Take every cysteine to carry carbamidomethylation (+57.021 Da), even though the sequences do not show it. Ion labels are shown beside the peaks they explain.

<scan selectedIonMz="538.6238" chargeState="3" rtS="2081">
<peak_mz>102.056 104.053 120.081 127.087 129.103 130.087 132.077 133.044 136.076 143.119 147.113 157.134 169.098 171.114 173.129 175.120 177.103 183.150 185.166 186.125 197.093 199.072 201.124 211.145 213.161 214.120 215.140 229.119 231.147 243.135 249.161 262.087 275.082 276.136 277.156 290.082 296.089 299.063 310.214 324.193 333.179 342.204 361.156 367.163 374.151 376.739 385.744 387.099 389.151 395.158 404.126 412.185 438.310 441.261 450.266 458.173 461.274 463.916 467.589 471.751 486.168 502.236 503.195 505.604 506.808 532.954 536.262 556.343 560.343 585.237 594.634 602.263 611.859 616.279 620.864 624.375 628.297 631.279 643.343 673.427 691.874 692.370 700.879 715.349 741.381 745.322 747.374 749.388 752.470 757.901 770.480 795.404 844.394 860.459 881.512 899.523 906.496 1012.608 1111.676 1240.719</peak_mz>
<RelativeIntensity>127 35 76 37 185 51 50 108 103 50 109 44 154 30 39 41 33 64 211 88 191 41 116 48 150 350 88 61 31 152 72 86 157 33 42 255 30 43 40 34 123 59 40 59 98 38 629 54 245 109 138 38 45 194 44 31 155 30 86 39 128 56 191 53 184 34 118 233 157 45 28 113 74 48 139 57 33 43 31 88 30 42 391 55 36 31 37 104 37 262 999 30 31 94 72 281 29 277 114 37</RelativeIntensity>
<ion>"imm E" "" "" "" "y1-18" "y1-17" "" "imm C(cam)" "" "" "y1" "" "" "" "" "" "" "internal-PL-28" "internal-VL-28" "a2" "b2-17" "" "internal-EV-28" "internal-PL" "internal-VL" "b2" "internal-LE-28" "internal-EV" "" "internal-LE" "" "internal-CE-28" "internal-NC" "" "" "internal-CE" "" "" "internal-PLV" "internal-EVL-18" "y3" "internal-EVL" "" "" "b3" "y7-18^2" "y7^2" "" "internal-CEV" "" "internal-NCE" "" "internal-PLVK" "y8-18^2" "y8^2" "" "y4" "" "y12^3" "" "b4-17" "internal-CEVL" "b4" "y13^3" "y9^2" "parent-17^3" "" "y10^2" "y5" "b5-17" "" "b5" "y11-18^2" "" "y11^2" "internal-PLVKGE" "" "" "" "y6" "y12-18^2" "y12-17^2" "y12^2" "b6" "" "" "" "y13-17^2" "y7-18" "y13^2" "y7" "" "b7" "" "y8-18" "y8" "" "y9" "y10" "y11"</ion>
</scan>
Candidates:
#1 VNCEVLEPLVKGEK: 99%
Formula: C70H120N18O23S
Precursor mass error: +0.1 ppm
Explained intensity: 82%
Bond coverage: 12 of 13
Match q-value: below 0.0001
Neutral mass: 1612.850 Da

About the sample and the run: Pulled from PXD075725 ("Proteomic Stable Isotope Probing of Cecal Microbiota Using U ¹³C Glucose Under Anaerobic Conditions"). Proteins extracted from anaerobic cultures, FASP trypsin digestion (30 kDa filters), desalted; 1 µg peptides on XSelect CSH C18 nanoLC, 90 min gradient, Orbitrap Fusion DDA, HCD MS2 at 30,000 resolution, 5 m/z isolation window. Experimental condition: organism: mouse cecal microbiota; treatment: 100% U-13C glucose labelling; medium: deoxygenated M9 medium with 0.3 g/L sodium thioglycolate; setting: anaerobic incubation. For digestion, trypsin was used. For these measurements the instrument was Orbitrap Fusion Lumos and fragmentation was done by HCD.